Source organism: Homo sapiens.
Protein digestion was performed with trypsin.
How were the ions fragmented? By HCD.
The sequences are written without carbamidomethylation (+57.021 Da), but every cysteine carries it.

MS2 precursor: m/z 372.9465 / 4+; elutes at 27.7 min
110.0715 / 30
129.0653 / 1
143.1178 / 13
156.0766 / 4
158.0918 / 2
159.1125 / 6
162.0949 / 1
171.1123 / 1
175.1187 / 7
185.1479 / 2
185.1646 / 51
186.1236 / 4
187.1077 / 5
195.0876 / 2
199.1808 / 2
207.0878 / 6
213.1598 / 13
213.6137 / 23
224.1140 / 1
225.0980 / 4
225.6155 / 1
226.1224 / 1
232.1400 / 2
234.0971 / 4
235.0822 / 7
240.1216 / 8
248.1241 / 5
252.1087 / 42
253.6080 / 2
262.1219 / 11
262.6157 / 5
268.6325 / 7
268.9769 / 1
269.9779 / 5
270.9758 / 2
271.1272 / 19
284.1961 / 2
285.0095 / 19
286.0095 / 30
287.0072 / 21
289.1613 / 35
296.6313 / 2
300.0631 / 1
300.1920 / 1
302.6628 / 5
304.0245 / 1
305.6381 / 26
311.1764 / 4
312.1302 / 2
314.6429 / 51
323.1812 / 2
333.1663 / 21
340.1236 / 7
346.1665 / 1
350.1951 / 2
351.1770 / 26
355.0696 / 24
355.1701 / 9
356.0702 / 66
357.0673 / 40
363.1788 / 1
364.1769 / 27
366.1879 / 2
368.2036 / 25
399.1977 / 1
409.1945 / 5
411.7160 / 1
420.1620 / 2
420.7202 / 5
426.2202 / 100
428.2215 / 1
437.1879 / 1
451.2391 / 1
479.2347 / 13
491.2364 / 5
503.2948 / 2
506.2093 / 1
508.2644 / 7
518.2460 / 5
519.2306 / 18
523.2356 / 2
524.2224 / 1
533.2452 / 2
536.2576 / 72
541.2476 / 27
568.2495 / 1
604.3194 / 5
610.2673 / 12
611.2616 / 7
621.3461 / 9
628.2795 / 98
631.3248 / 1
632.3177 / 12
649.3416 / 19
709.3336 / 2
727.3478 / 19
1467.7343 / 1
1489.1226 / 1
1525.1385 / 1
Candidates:
  HNVQGIIVSN(deam)HGGR (99%)
Formula: C62H101N23O20; Calculated mass: 1487.7593 Da; Matched intensity: 73%; Measured neutral mass: 1487.757 Da; Order not fixed by the main ion series: none
Identified fragments: 426.2202 = y4; 628.2795 = y6; 536.2576 = b5; 185.1646 = int IV-CO; 314.6429 = y6++; 252.1087 = b2; 289.1613 = y3; 110.0715 = immonium H; 541.2476 = y5; 364.1769 = y7++; 351.1770 = b3; 305.6381 = y6-H2O++; 213.6137 = y4++; 333.1663 = b3-H2O; 649.3416 = b6; 271.1272 = y5++; 727.3478 = y7; 519.2306 = b5-NH3; 213.1598 = int IV; 143.1178 = int GI-CO; 479.2347 = b4; 610.2673 = y6-H2O; 632.3177 = b6-NH3; 355.1701 = y7-H2O++; 621.3461 = a6; 240.1216 = b4++; 235.0822 = b2-NH3; 340.1236 = int SN(deam)H; 268.6325 = b5++; 508.2644 = a5; 175.1187 = y1; 159.1125 = int VS-CO; 262.6157 = y5-NH3++; 409.1945 = y4-NH3; 187.1077 = int VS; 420.7202 = y8++; 518.2460 = b5-H2O; 234.0971 = b2-H2O; 195.0876 = int HG; 284.1961 = int GII; 323.1812 = a3; 709.3336 = y7-H2O; 232.1400 = y2; 158.0918 = y1-NH3; 224.1140 = a2; 524.2224 = y5-NH3; 411.7160 = y8-H2O++; 631.3248 = b6-H2O; 171.1123 = int GI; 451.2391 = y13+++; 399.1977 = int NVQG; 300.1920 = int IVS